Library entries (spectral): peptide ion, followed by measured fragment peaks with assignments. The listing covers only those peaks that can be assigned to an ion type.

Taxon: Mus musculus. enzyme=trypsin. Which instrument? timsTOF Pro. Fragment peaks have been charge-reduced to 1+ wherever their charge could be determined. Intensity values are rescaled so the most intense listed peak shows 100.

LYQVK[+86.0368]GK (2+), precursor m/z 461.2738
249.16	17	a(2)+
277.15	5	b(2)+
404.73	2	y(6)++
405.21	11	b(3)+
418.27	7	y(3)+
442.27	1	int QVK[+86.0368]
476.29	2	a(4)+
499.29	1	int QVK[+86.0368]G
504.29	1	b(4)+
517.33	14	y(4)+
605.33	2	int YQVK[+86.0368]
628.37	20	y(5)-NH3+
645.39	100	y(5)+
690.42	1	a(5)+
718.41	5	b(5)+
775.44	1	b(6)+
791.43	2	y(6)-NH3+
808.46	44	y(6)+
921.54	55	parent+
Confidence: 0.90

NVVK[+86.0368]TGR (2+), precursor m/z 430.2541
214.12	2	b(2)+
274.16	1	y(4)++
313.19	2	b(3)+
333.19	5	y(3)+
421.75	1	parent-NH3++
422.25	1	parent-NH3++ 13C
527.32	2	b(4)+
547.32	32	y(4)+
628.37	3	b(5)+
646.39	100	y(5)+
745.46	4	y(6)+
Confidence: 0.90

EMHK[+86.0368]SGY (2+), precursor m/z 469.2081
233.10	3	a(2)+
239.10	5	y(2)+
261.09	2	b(2)+
326.13	4	y(3)+
380.14	3	b(3)-H2O+
398.15	4	b(3)+
439.23	4	int HK[+86.0368]S
540.27	2	y(4)+
594.27	8	b(4)-H2O+
612.28	18	b(4)+
677.33	14	y(5)+
681.30	10	b(5)-H2O+
699.32	35	b(5)+
738.32	100	b(6)-H2O+
756.33	42	b(6)+
790.36	1	y(6)-H2O+
808.38	2	y(6)+
937.41	94	parent+
Confidence: 0.90